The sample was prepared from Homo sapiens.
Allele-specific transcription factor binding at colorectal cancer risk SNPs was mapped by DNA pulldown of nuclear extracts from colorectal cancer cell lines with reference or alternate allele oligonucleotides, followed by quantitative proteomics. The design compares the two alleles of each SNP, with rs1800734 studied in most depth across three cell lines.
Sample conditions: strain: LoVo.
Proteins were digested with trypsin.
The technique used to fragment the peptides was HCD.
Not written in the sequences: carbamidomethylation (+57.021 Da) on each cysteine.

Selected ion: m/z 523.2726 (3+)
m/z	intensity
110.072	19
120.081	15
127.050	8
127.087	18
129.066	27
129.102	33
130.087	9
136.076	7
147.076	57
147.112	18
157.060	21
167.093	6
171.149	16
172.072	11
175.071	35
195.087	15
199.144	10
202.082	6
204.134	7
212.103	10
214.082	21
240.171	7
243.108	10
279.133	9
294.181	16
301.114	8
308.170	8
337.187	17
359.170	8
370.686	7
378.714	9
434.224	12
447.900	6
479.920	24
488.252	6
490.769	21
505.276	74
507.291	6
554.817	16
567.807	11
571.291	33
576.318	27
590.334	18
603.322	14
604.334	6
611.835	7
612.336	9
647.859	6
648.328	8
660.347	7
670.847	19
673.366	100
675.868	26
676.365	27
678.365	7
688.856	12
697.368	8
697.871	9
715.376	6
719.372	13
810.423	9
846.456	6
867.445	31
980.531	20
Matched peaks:
147.112,y_1+
294.181,y_2+
505.276,y_4+
576.318,y_5+
673.366,y_6+
337.187,y_6++
810.423,y_7+
867.445,y_8+
434.224,y_8++
980.531,y_9+
490.769,y_9++
554.817,y_10++
590.334,y_11++
675.868,y_13++
129.102,y_1-H2O+
130.087,y_1-NH3+
488.252,y_4-NH3+
370.686,b_8-H2O++
167.093,internal-GH-CO
172.072,internal-GN
195.087,internal-GH
212.103,internal-PN
243.108,internal-GNA
308.170,internal-IGH
359.170,internal-PNF
110.072,immonium H
120.081,immonium F
676.365,y_13++ isotope
Top candidate: (carb)-SSGNAKIGHPAPNFK
Match probability: 99%
Elemental formula: C68H106N22O21
Calculated mass: 1566.7903 Da
Explained intensity: 55%
Backbone bonds with an ion: 11 of 14
Taxon: Homo sapiens
Measured neutral mass: 1566.796 Da
Order not shown by the fragments: S1-S2, G3-N4, P12-N13